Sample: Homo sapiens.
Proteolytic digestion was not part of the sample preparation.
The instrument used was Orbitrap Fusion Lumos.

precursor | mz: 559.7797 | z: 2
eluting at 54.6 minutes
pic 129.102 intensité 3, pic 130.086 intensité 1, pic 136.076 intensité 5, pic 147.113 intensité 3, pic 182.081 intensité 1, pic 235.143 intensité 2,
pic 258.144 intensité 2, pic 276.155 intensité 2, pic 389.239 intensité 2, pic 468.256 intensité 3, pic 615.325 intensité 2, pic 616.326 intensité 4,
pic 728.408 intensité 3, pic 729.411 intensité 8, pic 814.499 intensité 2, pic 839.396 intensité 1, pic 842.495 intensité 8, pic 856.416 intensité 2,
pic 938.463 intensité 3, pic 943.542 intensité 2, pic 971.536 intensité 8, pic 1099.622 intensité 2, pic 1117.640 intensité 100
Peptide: VYKAFVDNY - 80%; else EKYHDGIEK - 10%
The fragments do not clearly separate these candidates.
Neutral mass: 1117.545 Da
Matched peaks (top candidate): immonium Y at 136.076 | y1 at 182.081 | a2 at 235.143 | y7-NH3 at 839.396 | y7 at 856.416